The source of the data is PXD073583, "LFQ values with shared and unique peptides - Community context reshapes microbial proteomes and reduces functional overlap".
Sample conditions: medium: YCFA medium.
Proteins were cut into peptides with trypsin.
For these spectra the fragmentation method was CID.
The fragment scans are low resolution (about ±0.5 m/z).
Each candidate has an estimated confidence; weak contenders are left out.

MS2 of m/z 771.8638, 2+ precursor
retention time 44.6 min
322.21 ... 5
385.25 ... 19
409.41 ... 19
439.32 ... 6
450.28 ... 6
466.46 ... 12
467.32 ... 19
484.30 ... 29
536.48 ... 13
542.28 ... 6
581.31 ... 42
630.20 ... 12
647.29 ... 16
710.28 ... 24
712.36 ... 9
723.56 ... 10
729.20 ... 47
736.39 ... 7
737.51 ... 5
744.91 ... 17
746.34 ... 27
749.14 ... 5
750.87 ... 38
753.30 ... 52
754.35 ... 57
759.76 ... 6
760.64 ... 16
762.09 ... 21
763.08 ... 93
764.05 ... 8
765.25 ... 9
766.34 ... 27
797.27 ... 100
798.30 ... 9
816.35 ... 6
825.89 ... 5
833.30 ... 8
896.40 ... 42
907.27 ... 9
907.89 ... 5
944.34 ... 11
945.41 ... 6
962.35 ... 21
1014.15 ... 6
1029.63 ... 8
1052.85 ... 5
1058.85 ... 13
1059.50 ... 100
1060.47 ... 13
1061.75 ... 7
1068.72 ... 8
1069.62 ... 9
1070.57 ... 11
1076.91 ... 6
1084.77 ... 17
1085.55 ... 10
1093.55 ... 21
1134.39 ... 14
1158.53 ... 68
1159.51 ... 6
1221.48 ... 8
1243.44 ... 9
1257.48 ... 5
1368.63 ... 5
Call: NGNVVYVSEN[+0.9840]GSFR - fairly confident
Modified residues: deamidation on N10; Molecular formula: C66H99N19O24; Calculated mass: 1541.7110 Da; Mass error: +1.3 ppm; Explained intensity: 55%; From protein: Ig-like domain (Group 2) (SAMN02745229_02748, A0A1M5ZVN4); Order taken from the database: N1-N3, N10-G11
Peak labels: 322.21 y2, 385.25 b4, 467.32 b5-NH3, 484.30 b5, 581.31 y5, 630.20 b6-NH3, 647.29 b6, 710.28 y6, 746.34 b7, 763.08 precursor-H2O++, 797.27 y7, 798.30 y7 iso1, 816.35 b8-NH3, 833.30 b8, 896.40 y8, 944.34 b9-H2O, 962.35 b9, 1059.50 y9, 1134.39 b11, 1158.53 y10, 1159.51 y10 iso1, 1221.48 b12, 1257.48 y11, 1368.63 b13